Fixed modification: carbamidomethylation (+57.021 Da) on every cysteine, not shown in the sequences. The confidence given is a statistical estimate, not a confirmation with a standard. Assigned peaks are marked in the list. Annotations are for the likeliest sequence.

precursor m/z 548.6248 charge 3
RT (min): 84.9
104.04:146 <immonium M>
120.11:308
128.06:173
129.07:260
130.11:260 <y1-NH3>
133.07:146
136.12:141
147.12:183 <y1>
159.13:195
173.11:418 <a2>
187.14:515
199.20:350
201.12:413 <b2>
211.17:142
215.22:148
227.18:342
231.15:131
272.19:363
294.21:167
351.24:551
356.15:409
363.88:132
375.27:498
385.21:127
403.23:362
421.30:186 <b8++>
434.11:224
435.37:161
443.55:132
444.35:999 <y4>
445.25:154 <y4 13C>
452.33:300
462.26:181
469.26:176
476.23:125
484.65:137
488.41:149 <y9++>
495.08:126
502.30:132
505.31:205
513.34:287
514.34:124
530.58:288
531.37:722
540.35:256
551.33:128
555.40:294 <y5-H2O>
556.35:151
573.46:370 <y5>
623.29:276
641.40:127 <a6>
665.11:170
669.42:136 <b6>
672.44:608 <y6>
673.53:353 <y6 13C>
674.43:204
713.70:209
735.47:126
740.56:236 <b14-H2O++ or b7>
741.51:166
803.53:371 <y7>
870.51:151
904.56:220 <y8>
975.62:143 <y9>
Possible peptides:
- VTPEELATMVEPSLK (confidence 0.99)
Modified residues: none | Calculated mass: 1642.8488 Da | Mass error: +2.3 ppm | Intensity explained: 35% | Cleavages seen: 8 of 14 | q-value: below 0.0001 | Protein match: Rhoptry kinase family protein ROP11 (Incomplete catalytic triad) (ROP11, S8G6C2) | Residues: 134-148 | Taxon: Toxoplasma gondii | Neutral mass: 1642.853 Da | Residues whose order the peaks leave open: V1-T2, P3-L6, P12-L14

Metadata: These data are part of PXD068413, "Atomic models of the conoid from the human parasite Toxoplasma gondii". The sample was obtained from Toxoplasma gondii. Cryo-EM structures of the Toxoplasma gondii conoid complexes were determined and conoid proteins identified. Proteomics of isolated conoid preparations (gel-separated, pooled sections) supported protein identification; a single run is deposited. Peptides were produced with trypsin as the protease. The mass spectrometer was Orbitrap Eclipse. Low-resolution MS/MS; allow 0.5 m/z on fragment masses.